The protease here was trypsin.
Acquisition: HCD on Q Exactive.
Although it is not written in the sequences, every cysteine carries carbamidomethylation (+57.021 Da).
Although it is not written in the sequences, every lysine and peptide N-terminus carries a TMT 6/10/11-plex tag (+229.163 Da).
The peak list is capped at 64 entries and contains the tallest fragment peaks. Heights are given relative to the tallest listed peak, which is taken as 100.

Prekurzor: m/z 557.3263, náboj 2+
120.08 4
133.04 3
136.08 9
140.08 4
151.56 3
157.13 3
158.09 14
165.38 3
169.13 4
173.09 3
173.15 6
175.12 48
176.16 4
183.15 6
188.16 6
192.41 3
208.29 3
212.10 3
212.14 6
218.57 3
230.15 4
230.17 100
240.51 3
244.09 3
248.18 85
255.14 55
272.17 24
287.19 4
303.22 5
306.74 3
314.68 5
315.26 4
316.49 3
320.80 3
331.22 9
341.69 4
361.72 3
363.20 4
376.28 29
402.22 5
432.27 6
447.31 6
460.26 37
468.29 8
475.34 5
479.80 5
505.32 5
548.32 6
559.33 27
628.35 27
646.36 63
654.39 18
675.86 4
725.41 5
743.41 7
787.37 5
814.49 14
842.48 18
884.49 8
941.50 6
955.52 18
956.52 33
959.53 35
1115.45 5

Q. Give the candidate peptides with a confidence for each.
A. {"TEVSPVPR": 0.99}

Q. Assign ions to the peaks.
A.
tag ion: 230.17
b4: 646.36
y2-NH3: 255.14
y1: 175.12
b2: 460.26
b3: 559.33
b4-H2O: 628.35
y2: 272.17
y6: 654.39
b6: 842.48
a6: 814.49
y1-NH3: 158.09
b1: 331.22
y4: 468.29
b5: 743.41
precursor-H2O++: 548.32
a2: 432.27
a1: 303.22
b5-H2O: 725.41

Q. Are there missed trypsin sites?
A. It has none.

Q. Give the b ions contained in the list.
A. b1, b2, b3, b4, b5 and b6.

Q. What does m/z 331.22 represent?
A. m/z 331.22 is due to b1, that is, the first residue (T), charge 1+.

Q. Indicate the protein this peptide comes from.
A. Ribosomal RNA-processing protein 8 (RRP8, O43159), residues 220 to 227.